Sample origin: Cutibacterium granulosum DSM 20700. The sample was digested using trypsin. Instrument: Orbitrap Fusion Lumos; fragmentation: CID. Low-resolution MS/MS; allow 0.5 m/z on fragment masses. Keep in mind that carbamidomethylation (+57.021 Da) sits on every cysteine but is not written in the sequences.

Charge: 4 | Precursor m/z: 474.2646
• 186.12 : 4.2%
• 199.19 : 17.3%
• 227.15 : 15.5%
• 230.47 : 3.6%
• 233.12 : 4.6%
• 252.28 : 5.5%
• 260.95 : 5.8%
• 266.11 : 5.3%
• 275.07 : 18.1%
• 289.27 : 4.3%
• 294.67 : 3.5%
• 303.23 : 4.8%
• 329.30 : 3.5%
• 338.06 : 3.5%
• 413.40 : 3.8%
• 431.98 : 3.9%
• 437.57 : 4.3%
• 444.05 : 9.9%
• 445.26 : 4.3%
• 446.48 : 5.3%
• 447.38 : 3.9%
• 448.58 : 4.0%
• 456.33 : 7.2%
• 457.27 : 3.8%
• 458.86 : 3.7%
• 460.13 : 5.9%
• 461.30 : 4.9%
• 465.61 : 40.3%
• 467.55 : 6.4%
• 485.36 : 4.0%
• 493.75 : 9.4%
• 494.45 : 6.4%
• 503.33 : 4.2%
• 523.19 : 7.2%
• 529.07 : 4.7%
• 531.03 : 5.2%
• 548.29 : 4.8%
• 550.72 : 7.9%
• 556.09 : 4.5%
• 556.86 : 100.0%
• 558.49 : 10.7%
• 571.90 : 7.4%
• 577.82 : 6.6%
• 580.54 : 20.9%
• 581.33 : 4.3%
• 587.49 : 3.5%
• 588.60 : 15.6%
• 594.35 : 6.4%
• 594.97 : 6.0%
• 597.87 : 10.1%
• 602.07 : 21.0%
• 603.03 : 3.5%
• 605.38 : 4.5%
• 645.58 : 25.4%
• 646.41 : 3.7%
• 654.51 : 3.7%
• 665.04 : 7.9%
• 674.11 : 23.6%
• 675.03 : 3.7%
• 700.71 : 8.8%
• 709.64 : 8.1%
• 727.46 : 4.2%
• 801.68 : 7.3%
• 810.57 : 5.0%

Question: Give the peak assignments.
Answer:
- 645.58: y12++
- 674.11: y13++
- 602.07: y11++
- 275.07: y2 or b2-NH3
- 558.49: y10++
- 493.75: y9++
- 709.64: y14++
- 548.29: b5
- 605.38: b6
- 503.33: y4

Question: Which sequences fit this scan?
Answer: YKGQAGSSEVALSLLDKK [firm]